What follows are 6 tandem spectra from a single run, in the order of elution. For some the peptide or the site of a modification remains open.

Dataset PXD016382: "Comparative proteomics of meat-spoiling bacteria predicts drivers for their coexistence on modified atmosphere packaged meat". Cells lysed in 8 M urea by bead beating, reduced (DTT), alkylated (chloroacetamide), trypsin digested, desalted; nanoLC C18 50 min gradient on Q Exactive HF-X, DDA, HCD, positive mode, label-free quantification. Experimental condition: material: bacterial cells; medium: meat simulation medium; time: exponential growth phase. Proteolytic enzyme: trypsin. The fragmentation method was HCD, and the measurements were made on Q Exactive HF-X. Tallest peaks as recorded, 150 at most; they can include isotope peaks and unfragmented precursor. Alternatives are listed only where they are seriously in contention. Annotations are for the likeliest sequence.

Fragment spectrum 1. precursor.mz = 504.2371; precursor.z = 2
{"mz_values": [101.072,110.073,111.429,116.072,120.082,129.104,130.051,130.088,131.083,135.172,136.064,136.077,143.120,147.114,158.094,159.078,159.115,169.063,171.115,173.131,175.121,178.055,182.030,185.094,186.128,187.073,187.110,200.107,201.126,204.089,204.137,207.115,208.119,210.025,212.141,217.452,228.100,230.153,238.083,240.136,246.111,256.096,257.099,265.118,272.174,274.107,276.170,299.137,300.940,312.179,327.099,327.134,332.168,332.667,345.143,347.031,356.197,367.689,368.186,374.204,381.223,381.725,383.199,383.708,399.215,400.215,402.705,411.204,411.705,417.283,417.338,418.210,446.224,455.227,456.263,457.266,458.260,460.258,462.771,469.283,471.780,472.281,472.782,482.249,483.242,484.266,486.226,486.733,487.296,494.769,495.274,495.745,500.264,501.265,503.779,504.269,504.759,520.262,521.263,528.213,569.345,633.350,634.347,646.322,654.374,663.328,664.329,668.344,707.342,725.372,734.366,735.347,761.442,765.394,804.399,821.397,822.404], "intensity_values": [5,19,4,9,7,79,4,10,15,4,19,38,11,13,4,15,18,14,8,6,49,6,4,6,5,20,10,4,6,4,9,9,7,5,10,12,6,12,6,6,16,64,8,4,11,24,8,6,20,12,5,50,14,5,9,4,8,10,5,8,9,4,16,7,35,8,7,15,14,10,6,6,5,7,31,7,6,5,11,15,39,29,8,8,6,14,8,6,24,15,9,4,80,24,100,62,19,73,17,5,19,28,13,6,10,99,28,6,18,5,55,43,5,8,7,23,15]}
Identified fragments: 175.121 [y1], 312.179 [y2], 399.215 [y3], 500.264 [y4], 663.328 [y5], 332.168 [y5++], 734.366 [y6], 367.689 [y6++], 821.397 [y7], 411.204 [y7++], 187.073 [b2], 274.107 [b3], 345.143 [b4], 158.094 [y1-NH3], 482.249 [y4-H2O], 483.242 [y4-NH3], 169.063 [b2-H2O], 256.096 [b3-H2O], 327.134 [b4-H2O], 159.078 [a2], 246.111 [a3], 110.073 [imm(H)], 136.077 [imm(Y)], 257.099 [b3-H2O 13C], 332.667 [y5++ 13C], 400.215 [y3 13C], 411.705 [y7++ 13C], 501.265 [y4 13C], 664.329 [y5 13C], 822.404 [y7 13C]
Match: (fo)-SASAYTSHR
Confidence: favoured, 75%
Also possible: S(fo)ASAYTSHR - outside chance, 15%
Same sequence; the site is what is uncertain.

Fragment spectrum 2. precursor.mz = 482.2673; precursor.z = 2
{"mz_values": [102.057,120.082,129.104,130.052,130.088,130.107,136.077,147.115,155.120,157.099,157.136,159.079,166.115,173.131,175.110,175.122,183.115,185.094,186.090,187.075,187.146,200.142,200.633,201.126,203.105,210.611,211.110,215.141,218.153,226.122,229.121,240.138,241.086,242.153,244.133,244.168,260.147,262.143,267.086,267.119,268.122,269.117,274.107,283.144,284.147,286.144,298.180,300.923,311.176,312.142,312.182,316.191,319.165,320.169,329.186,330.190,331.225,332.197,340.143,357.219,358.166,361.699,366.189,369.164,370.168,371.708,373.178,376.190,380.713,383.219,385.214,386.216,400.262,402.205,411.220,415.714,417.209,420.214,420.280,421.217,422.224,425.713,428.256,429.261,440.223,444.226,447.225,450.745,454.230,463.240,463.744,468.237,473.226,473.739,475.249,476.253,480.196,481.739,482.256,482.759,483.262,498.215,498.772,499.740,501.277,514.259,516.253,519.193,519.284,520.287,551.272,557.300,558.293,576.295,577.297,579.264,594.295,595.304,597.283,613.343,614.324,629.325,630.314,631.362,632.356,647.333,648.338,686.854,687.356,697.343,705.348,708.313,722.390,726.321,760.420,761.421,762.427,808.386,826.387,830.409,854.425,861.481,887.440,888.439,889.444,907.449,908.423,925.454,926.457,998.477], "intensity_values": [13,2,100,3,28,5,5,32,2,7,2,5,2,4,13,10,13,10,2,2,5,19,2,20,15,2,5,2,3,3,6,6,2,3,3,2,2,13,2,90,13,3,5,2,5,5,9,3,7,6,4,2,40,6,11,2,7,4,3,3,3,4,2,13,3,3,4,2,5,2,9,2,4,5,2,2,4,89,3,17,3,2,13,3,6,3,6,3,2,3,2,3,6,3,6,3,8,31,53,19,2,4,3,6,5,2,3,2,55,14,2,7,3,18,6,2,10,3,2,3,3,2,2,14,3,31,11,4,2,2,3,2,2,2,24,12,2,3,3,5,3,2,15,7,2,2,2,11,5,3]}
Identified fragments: 175.122 [y1], 475.249 [y3], 576.295 [y4], 647.333 [y5], 760.420 [y6], 380.713 [y6++], 203.105 [b2], 316.191 [b3], 629.325 [y5-H2O], 371.708 [y6-H2O++], 185.094 [b2-H2O], 298.180 [b3-H2O], 175.110 [a2], 136.077 [imm(Y)], 476.253 [y3 13C], 577.297 [y4 13C], 648.338 [y5 13C], 761.421 [y6 13C], 762.427 [y6 13C2]
Match: TTLATYHR selected as M+1
Confidence: favoured, 80%

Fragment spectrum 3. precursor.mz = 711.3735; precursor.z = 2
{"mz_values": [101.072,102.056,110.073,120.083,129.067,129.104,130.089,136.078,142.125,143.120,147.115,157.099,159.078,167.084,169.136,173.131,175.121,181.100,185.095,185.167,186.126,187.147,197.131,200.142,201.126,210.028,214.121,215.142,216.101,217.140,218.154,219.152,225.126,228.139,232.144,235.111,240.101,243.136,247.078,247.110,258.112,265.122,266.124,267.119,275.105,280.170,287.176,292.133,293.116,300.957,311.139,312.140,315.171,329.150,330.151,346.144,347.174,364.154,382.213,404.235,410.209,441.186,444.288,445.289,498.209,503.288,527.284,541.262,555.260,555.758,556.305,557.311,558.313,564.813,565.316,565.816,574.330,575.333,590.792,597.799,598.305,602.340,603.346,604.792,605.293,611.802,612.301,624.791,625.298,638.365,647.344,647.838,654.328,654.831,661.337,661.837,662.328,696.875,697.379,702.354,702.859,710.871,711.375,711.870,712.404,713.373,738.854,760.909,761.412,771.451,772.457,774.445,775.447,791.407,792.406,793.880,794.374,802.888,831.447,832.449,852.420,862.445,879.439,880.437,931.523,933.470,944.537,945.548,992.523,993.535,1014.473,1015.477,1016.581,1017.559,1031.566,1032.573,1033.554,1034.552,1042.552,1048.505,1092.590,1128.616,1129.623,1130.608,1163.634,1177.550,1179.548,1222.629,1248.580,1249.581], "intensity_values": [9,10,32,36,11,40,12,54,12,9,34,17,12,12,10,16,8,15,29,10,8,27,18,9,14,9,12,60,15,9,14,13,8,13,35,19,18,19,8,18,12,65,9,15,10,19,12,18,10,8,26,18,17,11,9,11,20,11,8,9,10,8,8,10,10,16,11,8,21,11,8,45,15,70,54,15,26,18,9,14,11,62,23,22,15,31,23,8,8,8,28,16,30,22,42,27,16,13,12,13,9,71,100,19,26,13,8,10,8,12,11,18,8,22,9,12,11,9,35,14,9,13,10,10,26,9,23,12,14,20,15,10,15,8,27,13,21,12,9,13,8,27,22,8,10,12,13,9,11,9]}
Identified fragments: 147.115 [y1], 218.154 [y2], 404.235 [y3], 602.340 [y5], 831.447 [y7], 944.537 [y8], 1031.566 [y9], 1128.616 [y10], 564.813 [y10++], 293.116 [b2], 129.104 [y1-H2O], 130.089 [y1-NH3], 200.142 [y2-H2O], 201.126 [y2-NH3], 713.373 [y6-NH3], 556.305 [y10-NH3++], 275.105 [b2-H2O], 102.056 [a1], 265.122 [a2], 702.354 [precursor-NH3++], 710.871 [precursor++], 101.072 [imm(Q)], 136.078 [imm(Y)], 266.124 [a2 13C], 565.316 [y10++ 13C], 565.816 [y10++ 13C2], 603.346 [y5 13C], 702.859 [precursor-NH3++ 13C], 711.375 [precursor++ 13C], 711.870 [precursor++ 13C2], 832.449 [y7 13C], 945.548 [y8 13C], 1032.573 [y9 13C], 1129.623 [y10 13C]
Match: EYPSLTQPTWAK selected as M+1
Confidence: secure, 99%

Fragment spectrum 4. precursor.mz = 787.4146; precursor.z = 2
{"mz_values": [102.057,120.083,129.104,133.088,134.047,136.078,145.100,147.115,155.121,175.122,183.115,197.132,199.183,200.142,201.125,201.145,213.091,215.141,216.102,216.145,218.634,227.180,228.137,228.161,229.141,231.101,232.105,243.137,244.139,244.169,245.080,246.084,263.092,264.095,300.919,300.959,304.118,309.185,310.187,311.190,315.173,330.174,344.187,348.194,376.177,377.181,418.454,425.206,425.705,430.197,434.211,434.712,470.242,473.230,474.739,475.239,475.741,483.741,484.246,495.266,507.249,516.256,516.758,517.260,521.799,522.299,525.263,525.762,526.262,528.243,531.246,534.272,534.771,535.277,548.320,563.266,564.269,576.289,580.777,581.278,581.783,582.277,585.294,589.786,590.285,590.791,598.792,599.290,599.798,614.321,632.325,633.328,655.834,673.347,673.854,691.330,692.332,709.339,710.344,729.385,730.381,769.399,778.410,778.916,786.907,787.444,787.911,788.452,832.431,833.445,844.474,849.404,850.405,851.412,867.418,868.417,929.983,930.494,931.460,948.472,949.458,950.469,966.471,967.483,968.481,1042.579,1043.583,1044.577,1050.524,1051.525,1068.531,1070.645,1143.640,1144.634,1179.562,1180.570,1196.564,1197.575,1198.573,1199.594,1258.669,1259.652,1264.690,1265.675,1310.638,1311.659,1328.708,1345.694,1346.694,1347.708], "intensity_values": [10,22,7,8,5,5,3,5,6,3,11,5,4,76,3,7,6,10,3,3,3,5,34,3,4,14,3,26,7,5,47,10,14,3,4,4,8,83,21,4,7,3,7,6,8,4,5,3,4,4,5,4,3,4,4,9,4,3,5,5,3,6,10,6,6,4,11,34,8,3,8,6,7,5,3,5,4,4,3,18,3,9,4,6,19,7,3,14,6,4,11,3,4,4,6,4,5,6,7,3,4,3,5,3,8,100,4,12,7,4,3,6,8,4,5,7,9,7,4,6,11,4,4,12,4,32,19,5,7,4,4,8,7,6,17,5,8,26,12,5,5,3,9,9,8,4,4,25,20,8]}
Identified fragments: 147.115 [y1], 348.194 [y3], 495.266 [y4], 632.325 [y5], 832.431 [y7], 1042.579 [y9], 521.799 [y9++], 1143.640 [y10], 1258.669 [y11], 1345.694 [y12], 673.347 [y12++], 228.137 [b2], 315.173 [b3], 430.197 [b4], 531.246 [b5], 129.104 [y1-H2O], 330.174 [y3-H2O], 614.321 [y5-H2O], 200.142 [a2], 778.410 [precursor-NH3++], 304.118 [SDT internal], 120.083 [imm(F)], 201.145 [a2 13C], 229.141 [b2 13C], 522.299 [y9++ 13C], 633.328 [y5 13C], 673.854 [y12++ 13C], 778.916 [precursor-NH3++ 13C], 1043.583 [y9 13C], 1144.634 [y10 13C], 1346.694 [y12 13C], 1347.708 [y12 13C2]
Match: NISDTPLSLHFSNK selected as M+1
Confidence: secure, 99%

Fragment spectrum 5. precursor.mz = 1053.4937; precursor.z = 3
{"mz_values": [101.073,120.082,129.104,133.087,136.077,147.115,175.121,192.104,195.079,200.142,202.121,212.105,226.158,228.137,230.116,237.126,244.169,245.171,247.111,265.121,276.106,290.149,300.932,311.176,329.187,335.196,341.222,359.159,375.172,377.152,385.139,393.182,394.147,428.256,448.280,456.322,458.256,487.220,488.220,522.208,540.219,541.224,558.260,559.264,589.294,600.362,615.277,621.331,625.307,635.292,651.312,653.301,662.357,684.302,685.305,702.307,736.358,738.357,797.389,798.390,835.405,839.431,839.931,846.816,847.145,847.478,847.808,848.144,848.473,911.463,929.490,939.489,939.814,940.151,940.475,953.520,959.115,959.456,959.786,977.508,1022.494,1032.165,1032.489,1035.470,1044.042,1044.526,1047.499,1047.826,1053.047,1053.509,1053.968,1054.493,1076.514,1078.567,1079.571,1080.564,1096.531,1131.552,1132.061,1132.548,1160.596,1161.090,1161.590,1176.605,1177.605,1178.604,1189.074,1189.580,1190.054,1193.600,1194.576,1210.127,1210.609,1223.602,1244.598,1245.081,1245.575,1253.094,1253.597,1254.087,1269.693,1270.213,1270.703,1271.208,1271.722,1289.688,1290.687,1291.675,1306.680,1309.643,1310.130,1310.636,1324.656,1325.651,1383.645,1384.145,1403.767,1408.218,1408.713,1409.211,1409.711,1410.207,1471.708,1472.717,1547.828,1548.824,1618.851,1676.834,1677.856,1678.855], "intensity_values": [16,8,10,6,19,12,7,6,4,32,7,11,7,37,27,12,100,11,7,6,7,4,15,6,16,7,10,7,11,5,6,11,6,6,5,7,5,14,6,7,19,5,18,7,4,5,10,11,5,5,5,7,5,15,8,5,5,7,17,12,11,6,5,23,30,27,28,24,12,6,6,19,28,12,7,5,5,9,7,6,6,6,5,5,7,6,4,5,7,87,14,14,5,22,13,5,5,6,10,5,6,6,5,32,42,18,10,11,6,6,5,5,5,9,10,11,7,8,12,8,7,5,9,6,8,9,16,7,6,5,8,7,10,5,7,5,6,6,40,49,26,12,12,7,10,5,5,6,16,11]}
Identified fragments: 147.115 [y1], 244.169 [y2], 621.331 [y5], 1078.567 [y9], 1193.600 [y10], 1306.680 [y11], 1022.494 [y17++], 1131.552 [y19++], 1189.074 [y20++], 1253.094 [y21++], 1309.643 [y22++], 265.121 [b2], 393.182 [b3], 540.219 [b4], 653.301 [b5], 129.104 [y1-H2O], 226.158 [y2-H2O], 835.405 [y14-H2O++], 1244.598 [y21-NH3++], 247.111 [b2-H2O], 375.172 [b3-H2O], 522.208 [b4-H2O], 635.292 [b5-H2O], 237.126 [a2], 625.307 [a5], 1047.499 [precursor-NH3+++], 377.152 [TQM(ox) internal], 101.073 [imm(Q)], 120.082 [imm(F)], 136.077 [imm(Y)], 245.171 [y2 13C], 541.224 [b4 13C], 1047.826 [precursor-NH3+++ 13C], 1079.571 [y9 13C], 1132.061 [y19++ 13C], 1189.580 [y20++ 13C], 1253.597 [y21++ 13C]
Match: YTQM(ox)IQDAFDQLDHEIDPNFVYVDPK selected as M+1
Confidence: favoured, 80%
Also possible: YTQM(ox)IQ(deam)DAFDQLDHEIDPNFVYVDPK - outside chance, 5%
The extra dalton could be deamidation or an isotope peak.

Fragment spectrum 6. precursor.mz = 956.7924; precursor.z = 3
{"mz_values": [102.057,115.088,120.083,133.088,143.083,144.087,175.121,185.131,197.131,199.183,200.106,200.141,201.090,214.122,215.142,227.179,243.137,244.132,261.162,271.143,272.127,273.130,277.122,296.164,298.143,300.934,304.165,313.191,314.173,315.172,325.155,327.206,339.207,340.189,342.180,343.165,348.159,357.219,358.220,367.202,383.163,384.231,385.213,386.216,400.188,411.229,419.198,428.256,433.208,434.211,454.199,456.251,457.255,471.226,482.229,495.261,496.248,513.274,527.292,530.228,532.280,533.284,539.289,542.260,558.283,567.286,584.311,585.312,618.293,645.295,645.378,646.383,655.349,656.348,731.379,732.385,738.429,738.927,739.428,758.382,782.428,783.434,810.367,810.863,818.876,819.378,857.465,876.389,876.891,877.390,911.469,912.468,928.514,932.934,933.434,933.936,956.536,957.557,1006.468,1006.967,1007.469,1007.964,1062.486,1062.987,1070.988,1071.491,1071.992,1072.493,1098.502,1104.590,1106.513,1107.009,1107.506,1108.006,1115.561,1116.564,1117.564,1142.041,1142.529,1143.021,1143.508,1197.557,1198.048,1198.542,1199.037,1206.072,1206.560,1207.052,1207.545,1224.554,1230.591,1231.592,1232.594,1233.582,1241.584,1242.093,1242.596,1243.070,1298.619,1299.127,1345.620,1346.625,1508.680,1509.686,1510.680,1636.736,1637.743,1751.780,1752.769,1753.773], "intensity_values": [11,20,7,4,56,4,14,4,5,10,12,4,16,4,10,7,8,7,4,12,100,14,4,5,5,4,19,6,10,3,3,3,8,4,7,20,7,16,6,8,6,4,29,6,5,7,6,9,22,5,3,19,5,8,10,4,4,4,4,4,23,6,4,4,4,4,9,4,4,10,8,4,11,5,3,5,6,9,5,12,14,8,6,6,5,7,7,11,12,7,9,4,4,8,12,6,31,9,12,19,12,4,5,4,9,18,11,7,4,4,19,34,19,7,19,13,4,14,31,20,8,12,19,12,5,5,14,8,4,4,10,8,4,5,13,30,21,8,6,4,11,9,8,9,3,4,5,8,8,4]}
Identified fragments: 175.121 [y1], 304.165 [y2], 433.208 [y3], 532.280 [y4], 782.428 [y6], 911.469 [y7], 1115.561 [y9], 558.283 [y9++], 1345.620 [y11], 1508.680 [y12], 818.876 [y13++], 876.389 [y14++], 932.934 [y15++], 1006.468 [y16++], 1070.988 [y17++], 1106.513 [y18++], 1241.584 [y21++], 143.083 [b2], 272.127 [b3], 385.213 [b4], 456.251 [b5], 584.311 [b6], 655.349 [b7], 810.367 [y13-NH3++], 367.202 [b4-H2O], 567.286 [b6-NH3], 115.088 [a2], 244.132 [a3], 357.219 [a4], 428.256 [a5], 185.131 [IA internal], 200.106 [AQ internal], 201.090 [AE internal], 215.142 [EI-CO internal], 243.137 [EI internal], 261.162 [FI internal], 271.143 [AQA internal], 277.122 [EF internal], 296.164 [AEI-H2O internal], 313.191 [IAQ internal], 314.173 [AEI internal], 342.180 [AQAA internal], 348.159 [AEF internal], 384.231 [IAQA internal], 400.188 [QAAE internal], 419.198 [AAEF internal], 102.057 [imm(E)], 120.083 [imm(F)], 144.087 [b2 13C], 273.130 [b3 13C], 358.220 [a4 13C], 386.216 [b4 13C], 434.211 [y3 13C], 457.255 [b5 13C], 533.284 [y4 13C], 585.312 [b6 13C], 656.348 [b7 13C], 783.434 [y6 13C], 810.863 [y13-NH3++ 13C], 819.378 [y13++ 13C], 876.891 [y14++ 13C], 877.390 [y14++ 13C2], 912.468 [y7 13C], 933.434 [y15++ 13C], 933.936 [y15++ 13C2], 1006.967 [y16++ 13C], 1007.469 [y16++ 13C2], 1007.964 [y16++ 13C3], 1071.491 [y17++ 13C], 1071.992 [y17++ 13C2], 1072.493 [y17++ 13C3], 1107.009 [y18++ 13C], 1107.506 [y18++ 13C2], 1108.006 [y18++ 13C3], 1116.564 [y9 13C], 1117.564 [y9 13C2], 1242.093 [y21++ 13C], 1242.596 [y21++ 13C2], 1346.625 [y11 13C], 1509.686 [y12 13C], 1510.680 [y12 13C2]
Match: AAEIAQAAEFIDQYDDGFEHLVEER selected as M+2
Confidence: secure, 99%